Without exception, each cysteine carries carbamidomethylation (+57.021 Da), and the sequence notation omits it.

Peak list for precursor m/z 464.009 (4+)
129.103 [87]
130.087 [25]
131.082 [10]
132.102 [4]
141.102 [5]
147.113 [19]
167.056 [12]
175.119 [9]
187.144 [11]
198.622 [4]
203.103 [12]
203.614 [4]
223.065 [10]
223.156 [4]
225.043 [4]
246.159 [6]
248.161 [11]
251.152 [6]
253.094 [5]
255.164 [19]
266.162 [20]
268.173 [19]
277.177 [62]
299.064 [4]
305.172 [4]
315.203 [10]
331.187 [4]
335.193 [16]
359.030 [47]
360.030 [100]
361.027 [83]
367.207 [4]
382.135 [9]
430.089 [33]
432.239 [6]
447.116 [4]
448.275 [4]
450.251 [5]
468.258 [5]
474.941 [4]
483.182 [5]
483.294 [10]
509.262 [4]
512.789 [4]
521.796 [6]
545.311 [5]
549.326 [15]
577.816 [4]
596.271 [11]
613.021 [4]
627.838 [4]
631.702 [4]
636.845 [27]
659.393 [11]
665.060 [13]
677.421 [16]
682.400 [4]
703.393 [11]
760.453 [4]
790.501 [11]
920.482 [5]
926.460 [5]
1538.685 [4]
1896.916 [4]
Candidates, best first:
1) HKTTITEDHLKTISTK (confident)
Explained intensity: 33%; Cleavages seen: 13 of 15; Observed mass: 1852.007 Da; Order not shown by the fragments: H1-K2, T6-E7
What each peak is:
147.113	y_1
248.161	y_2
335.193	y_3
448.275	y_4
549.326	y_5
677.421	y_6
790.501	y_7
521.796	y_9++
636.845	y_11++
266.162	b_2
367.207	b_3
468.258	b_4
926.460	b_8
129.103	y_1-H2O
130.087	y_1-NH3
512.789	y_9-H2O++
627.838	y_11-H2O++
450.251	b_4-H2O
382.135	int EDH
483.182	int TEDH

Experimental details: The specimen is from Salmo salar. The digestion used trypsin. Acquisition details: instrument Q Exactive, fragmentation HCD.